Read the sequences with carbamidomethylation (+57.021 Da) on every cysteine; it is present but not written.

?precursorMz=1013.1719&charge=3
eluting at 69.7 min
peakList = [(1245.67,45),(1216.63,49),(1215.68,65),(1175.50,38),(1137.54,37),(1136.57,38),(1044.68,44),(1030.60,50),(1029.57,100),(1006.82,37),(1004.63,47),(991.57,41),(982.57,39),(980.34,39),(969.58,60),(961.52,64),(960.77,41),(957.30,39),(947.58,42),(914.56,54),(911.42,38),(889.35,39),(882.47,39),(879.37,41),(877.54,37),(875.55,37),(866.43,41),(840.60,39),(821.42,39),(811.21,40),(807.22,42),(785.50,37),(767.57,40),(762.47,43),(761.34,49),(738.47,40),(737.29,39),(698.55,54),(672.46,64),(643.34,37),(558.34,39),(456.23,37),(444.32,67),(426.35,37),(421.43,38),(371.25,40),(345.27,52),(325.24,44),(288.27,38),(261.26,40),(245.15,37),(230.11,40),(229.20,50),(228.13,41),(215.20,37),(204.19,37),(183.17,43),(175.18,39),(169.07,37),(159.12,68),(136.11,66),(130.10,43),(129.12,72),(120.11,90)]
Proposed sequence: IFDTAGKPFYEQPLNTWDEINNVGLR (confidence 99%)
Elemental formula: C139H205N35O42
Matched intensity: 34%
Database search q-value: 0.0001
Species: Exaiptasia diaphana
Precursor neutral mass: 3036.494 Da
What each peak is:
* 1029.57 = y9
* 120.11 = imm. F
* 159.12 = imm. W
* 444.32 = y4
* 136.11 = imm. Y
* 1215.68 = y10
* 672.46 = y6
* 914.56 = y8
* 345.27 = y3
* 1030.60 = y9 13C
* 1216.63 = y10 13C
* 1245.67 = y21²⁺
* 261.26 = b2
* 175.18 = y1
* 558.34 = y5
* 288.27 = y2
* 785.50 = y7
* 426.35 = y4-H2O

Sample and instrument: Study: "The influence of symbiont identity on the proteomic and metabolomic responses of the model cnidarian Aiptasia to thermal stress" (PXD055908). Sample from Exaiptasia diaphana. Sample details: material: host tissue fraction (symbionts removed). The enzyme used for digestion was trypsin. Acquisition: HCD on Orbitrap Fusion Lumos. Fragment tolerance: 0.5 m/z.